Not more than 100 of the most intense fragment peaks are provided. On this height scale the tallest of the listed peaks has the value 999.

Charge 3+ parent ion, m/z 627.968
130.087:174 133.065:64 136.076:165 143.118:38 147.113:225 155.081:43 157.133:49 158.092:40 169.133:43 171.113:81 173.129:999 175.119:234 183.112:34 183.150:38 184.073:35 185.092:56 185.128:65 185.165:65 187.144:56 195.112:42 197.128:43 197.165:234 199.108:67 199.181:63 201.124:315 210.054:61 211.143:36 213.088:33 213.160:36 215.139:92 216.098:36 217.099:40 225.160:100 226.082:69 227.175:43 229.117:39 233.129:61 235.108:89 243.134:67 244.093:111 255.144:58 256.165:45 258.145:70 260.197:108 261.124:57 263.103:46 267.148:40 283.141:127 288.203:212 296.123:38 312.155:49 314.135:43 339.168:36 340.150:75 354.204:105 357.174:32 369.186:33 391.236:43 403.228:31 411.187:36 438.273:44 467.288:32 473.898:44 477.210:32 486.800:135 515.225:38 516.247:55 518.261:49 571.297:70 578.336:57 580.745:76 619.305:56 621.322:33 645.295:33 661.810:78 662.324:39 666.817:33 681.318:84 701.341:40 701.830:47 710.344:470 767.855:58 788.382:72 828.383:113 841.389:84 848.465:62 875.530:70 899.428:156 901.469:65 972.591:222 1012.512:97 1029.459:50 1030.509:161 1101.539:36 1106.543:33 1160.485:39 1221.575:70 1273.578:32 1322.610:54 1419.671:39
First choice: SIFDPTDEEARTEMLK - almost certain
Matched intensity: 36%
Cleavages seen: 11 of 15
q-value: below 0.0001
From protein: Hydroxyacid-oxoacid transhydrogenase, mitochondrial (hphd-1, Q9U2M4)
Protein positions: 294-309
Observed mass: 1880.882 Da
Labelled peaks:
130.087 y1-NH3
147.113 y1
173.129 a2
183.112 b2-H2O
201.124 b2
260.197 y2
296.123 DPT-H2O internal
314.135 DPT internal
391.236 y3
621.322 y5
661.810 y11²⁺
701.341 y12-H2O²⁺
701.830 y12-NH3²⁺
710.344 y12²⁺
767.855 y13²⁺
841.389 y14²⁺
848.465 y7
1106.543 y9
1221.575 y10
1322.610 y11
1419.671 y12

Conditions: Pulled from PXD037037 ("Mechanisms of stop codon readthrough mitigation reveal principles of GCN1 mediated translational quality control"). The study's record names Caenorhabditis elegans and Homo sapiens. For digestion, trypsin was used. These are HCD spectra acquired on Q Exactive HF.